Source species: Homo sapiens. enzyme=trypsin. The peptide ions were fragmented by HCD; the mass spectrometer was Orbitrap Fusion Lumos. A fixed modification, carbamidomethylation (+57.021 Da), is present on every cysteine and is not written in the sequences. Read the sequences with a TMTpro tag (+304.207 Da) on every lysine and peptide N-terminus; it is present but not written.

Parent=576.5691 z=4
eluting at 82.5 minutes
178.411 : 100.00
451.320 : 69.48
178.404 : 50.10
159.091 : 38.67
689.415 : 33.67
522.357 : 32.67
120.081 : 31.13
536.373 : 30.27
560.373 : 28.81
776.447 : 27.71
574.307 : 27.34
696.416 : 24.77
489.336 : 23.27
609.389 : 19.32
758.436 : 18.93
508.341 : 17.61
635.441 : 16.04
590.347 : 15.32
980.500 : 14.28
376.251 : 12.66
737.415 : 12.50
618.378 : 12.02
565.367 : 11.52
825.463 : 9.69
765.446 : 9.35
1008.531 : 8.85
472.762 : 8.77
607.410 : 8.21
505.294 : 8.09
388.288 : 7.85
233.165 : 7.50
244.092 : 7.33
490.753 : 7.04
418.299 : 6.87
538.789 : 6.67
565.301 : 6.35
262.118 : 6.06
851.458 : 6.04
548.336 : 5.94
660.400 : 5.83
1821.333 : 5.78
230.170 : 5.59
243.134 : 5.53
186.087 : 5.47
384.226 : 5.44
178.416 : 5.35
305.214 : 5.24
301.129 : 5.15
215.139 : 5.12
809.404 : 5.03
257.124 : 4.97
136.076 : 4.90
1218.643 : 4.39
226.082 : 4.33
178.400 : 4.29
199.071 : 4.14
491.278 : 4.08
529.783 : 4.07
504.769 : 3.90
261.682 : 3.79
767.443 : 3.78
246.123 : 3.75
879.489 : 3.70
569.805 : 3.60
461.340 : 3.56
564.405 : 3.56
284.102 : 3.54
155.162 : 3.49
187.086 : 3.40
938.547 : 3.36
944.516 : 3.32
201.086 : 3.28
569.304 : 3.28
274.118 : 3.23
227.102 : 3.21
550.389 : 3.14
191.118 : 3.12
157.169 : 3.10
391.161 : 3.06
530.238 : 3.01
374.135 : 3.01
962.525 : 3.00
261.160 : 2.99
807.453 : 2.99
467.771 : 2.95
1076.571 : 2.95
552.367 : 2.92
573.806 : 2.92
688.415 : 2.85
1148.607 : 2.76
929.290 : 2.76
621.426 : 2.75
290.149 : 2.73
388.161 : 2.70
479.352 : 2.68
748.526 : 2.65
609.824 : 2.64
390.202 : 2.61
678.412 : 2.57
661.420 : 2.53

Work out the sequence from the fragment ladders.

Precursor neutral mass is 2302.247 Da (m/z 576.5691, charge state 4+).

Take water plus a proton (19.018) as the start and read the y series from the C-terminus:
y1 451.320: +432.302 = K(+304.21)
y2 522.357: +71.037 = A
y3 609.389: +87.032 = S
y4 696.416: +87.027 = S
y5 825.463: +129.047 = E
y6 938.547: +113.084 = L/I
Interval from the last y ion to the full peptide (MH+): 1364.71 = an open gap

b ladder as read from the N-terminus, with a proton (1.007) as the base:
b1 376.251: +375.244 = A with the terminal +304.21
b2 489.336: +113.085 = L/I
b3 560.373: +71.037 = A
b4 689.415: +129.042 = E
b5 776.447: +87.032 = S
b6 962.525: +186.078 = W
b7 1076.571: +114.046 = N
b9 1218.643: +142.072 = a mass that would fit A + A

From b 1218.643, y 938.547 and the neutral mass: 147.07 = F

Together the steps give ALAESWN[gap 142.072]FLESSAK, with each open stretch written as its mass. Mass does not tell L from I, so L stands for either.

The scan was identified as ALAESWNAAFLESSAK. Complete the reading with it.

AA weighs 142.074, for the gap of 142.072.
Total: 2302.245 Da calculated, 2302.247 Da from the precursor.

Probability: 99%
Peak annotations:
m/z 120.081: immonium F
m/z 159.091: immonium W
m/z 257.124: int(NAA)
m/z 261.682: y2^2
m/z 290.149: int(AAF)
m/z 305.214: whole tag
m/z 376.251: b1
m/z 388.161: int(SWN)
m/z 390.202: int(FLE)
m/z 451.320: y1
m/z 461.340: a2
m/z 489.336: b2
m/z 522.357: y2
m/z 560.373: b3
m/z 609.389: y3
m/z 661.420: a4
m/z 678.412: y4-H2O
m/z 689.415: b4
m/z 696.416: y4
m/z 758.436: b5-H2O
m/z 776.447: b5
m/z 807.453: y5-H2O
m/z 825.463: y5
m/z 938.547: y6
m/z 944.516: b6-H2O
m/z 962.525: b6
m/z 1076.571: b7
m/z 1218.643: b9